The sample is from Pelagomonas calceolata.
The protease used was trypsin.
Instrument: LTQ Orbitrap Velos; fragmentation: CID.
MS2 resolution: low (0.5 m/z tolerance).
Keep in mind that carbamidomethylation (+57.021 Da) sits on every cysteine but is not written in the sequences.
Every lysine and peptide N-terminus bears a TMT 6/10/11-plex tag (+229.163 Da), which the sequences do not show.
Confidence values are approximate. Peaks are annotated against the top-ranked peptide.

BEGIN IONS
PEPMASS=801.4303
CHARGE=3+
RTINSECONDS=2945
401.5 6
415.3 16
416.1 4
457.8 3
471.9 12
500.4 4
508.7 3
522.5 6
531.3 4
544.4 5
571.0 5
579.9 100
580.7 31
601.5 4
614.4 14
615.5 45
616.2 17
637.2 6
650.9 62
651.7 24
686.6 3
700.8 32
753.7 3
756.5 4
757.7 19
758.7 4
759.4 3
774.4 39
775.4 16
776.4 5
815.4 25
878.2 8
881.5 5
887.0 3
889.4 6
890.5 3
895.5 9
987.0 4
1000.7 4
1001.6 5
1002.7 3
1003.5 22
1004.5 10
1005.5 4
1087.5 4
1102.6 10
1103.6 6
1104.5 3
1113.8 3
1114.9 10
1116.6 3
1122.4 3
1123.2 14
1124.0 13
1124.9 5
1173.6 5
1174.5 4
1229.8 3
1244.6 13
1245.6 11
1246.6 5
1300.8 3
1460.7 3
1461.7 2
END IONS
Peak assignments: y5 at 614.4 | y6 +C at 774.4 | y7 +D at 889.4 | y8 +N at 1003.5 | y9 +V at 1102.6 | y10 +A at 1173.6 | y11 +A at 1244.6 | y13 +TD at 1460.7 | b3++ +LKE at 415.3 | b4++ +I at 471.9 | b5++ +T at 522.5 | b6++ +D at 579.9 | b7 +A at 1229.8 | b7++ at 615.5 | b8 +A at 1300.8 | b8++ at 650.9 | b9++ +V at 700.8 | b10++ +N at 757.7 | b11++ +D at 815.4 | b14++ +CPN at 1000.7 | b16++ +VE at 1114.9 | y6-H2O at 756.5 | y6 13C at 775.4 | y7 13C at 890.5 | y8 13C at 1004.5 | y9 13C at 1103.6 | y10 13C at 1174.5 | y11 13C at 1245.6 | y13 13C at 1461.7
Putative peptide: LKEITDAAVNDCPNVER
Match probability: 99%
Runners-up: none found
Modifications: only the fixed ones
Calculated monoisotopic mass: 2401.2677 Da
Backbone bonds with an ion: 12 of 16
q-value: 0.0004
Protein: Acetyl-coenzyme A synthetase (PCAL00307_LOCUS9557, A0A7S4E786)
Position in protein: 199-215
Observed mass: 2401.269 Da